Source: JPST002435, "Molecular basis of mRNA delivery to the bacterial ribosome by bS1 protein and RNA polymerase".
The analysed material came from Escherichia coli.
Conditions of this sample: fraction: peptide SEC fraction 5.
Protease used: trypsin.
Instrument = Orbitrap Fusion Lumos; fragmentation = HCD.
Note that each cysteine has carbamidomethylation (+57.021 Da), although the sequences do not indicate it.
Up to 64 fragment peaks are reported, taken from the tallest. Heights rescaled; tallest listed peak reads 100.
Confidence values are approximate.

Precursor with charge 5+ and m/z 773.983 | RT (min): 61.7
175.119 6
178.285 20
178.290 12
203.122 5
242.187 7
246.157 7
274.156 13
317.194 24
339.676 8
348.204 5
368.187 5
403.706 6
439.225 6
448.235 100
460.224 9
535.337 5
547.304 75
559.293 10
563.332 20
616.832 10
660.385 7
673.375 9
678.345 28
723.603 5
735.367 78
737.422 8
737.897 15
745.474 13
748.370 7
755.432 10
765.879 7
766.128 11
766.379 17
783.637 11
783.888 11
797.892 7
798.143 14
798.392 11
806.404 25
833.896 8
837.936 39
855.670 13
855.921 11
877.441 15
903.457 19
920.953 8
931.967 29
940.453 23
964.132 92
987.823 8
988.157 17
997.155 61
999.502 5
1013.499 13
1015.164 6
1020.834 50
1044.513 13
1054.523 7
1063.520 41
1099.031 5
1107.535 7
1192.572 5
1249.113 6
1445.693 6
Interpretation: ALLNLGHTFGHAIEAEMGYGNWLHGEAVAAGMVMAAR, near certain, 99%
Calculated monoisotopic mass: 3864.8651 Da; Share of listed intensity explained: 72%; Cleavages seen: 19 of 36; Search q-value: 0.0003; From protein: 3-dehydroquinate synthase (aroB, Q8X824); Location: 241-277
Identified fragments:
- y4, 448.235
- b27³⁺, 964.132
- y7, 735.367
- y5, 547.304
- b28³⁺, 997.155
- b29³⁺, 1020.834
- b31³⁺, 1063.520
- b16²⁺, 837.936
- b18²⁺, 931.967
- y6, 678.345
- y8, 806.404
- y3, 317.194
- b26³⁺, 940.453
- b17²⁺, 903.457
- b14²⁺, 737.897
- y9, 877.441
- y5²⁺, 274.156
- b19²⁺, 1013.499
- b30³⁺, 1044.513
- b12²⁺, 616.832
- b13²⁺, 673.375
- y6²⁺, 339.676
- y18²⁺, 920.953
- y2, 246.157
- b27²⁺, 1445.693
- y1, 175.119
- y9²⁺, 439.225
- y8²⁺, 403.706
- y7²⁺, 368.187
- b21²⁺, 1099.031